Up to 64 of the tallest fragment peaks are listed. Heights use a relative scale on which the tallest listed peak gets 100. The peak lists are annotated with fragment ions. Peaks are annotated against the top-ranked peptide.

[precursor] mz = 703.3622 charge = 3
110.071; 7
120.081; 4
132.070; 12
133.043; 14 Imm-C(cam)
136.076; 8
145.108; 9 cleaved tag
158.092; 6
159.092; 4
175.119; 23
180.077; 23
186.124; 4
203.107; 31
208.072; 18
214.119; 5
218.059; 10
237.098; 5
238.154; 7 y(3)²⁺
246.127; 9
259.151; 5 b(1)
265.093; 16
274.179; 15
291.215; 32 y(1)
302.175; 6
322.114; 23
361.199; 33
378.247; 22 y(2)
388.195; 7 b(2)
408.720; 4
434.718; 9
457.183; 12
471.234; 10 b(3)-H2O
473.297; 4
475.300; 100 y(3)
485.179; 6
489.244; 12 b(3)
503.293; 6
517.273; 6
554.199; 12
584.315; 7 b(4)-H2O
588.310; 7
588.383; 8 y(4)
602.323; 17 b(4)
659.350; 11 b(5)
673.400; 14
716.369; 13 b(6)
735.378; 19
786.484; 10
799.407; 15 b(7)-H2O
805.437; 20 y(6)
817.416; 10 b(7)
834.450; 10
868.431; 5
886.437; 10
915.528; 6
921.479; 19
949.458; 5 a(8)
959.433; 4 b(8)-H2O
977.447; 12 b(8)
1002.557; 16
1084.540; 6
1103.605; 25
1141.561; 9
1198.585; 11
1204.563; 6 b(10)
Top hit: [iTRAQ4plex]-NETLGGTC[Carbamidomethyl]LNVGC[Carbamidomethyl]IPSK[iTRAQ4plex]
Estimated probability: 99%
Calculated monoisotopic mass: 2107.0645 Da | Precursor error: +0.1 ppm | Share of listed intensity explained: 42% | Bonds covered: 14 of 16 | Protein: Dihydrolipoyl dehydrogenase, mitochondrial (Dld, O08749) | Residues: 73-89 | Measured neutral mass: 2107.065 Da | Order taken from the database: L9-N10, G12-C13

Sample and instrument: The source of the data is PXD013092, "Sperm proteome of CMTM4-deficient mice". Sample organism: Mus musculus. Conditions of this sample: material: sperm; itraq mix: Cmtm4 knockout and wild type. For digestion, trypsin was used. For these measurements the instrument was Q Exactive.